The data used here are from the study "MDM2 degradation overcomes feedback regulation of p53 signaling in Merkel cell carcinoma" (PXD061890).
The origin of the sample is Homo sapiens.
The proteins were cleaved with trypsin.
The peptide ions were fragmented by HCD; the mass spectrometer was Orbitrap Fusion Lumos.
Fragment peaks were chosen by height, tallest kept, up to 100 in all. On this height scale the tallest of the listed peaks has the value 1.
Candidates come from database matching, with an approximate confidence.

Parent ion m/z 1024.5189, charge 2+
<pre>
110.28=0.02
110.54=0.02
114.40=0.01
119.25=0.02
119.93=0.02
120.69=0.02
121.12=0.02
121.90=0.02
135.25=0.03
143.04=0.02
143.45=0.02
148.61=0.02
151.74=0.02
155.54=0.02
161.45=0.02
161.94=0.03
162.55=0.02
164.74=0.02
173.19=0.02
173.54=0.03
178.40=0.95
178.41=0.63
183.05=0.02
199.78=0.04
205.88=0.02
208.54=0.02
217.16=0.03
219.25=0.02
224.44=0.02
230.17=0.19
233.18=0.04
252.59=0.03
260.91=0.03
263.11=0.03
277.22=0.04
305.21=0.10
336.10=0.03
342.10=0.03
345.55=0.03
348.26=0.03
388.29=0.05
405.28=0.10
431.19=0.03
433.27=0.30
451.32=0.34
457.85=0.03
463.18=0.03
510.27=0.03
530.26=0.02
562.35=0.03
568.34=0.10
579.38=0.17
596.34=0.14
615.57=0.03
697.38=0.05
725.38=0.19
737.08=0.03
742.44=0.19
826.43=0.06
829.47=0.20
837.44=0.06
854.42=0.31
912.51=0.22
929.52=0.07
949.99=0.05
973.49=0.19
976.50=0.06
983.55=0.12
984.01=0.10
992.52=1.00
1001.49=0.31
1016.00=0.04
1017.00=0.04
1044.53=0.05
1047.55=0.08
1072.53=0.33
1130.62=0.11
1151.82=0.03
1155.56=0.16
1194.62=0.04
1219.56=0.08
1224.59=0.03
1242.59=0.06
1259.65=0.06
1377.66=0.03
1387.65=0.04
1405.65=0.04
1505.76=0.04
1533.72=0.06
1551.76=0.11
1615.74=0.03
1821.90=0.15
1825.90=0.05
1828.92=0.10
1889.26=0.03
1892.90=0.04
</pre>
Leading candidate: [TMTpro]-QYEEFAM[Oxidation]SYQK[TMTpro] (high)
Chemical formula: C80[13C]14H140N16[15N]4O28S | Bond coverage: 10 of 10 | Protein match: Regulator of nonsense transcripts 2 (UPF2, Q9HAU5) | Location: 398-408 | Measured neutral mass: 2047.023 Da | Residues the ladder does not order: none
Peak identities: 305.21 [whole tag], 405.28 [a1+], 433.27 [b1+], 451.32 [y1+], 562.35 [y2-NH3+], 568.34 [a2+], 579.38 [y2+], 596.34 [b2+], 697.38 [a3+], 725.38 [b3+], 742.44 [y3+], 826.43 [a4+], 829.47 [y4+], 854.42 [b4+], 912.51 [y5-CH4SO+], 973.49 [a5+], 976.50 [y5+], 983.55 [y6-CH4SO+], 992.52 [precursor-CH4SO++], 1001.49 [b5+], 1016.00 [precursor-NH3++], 1044.53 [a6+], 1047.55 [y6+], 1072.53 [b6+], 1130.62 [y7-CH4SO+], 1155.56 [b7-CH4SO+], 1194.62 [y7+], 1219.56 [b7+], 1242.59 [b8-CH4SO+], 1259.65 [y8-CH4SO+], 1405.65 [b9-CH4SO+], 1533.72 [b10-CH4SO+], 1551.76 [y10-CH4SO+]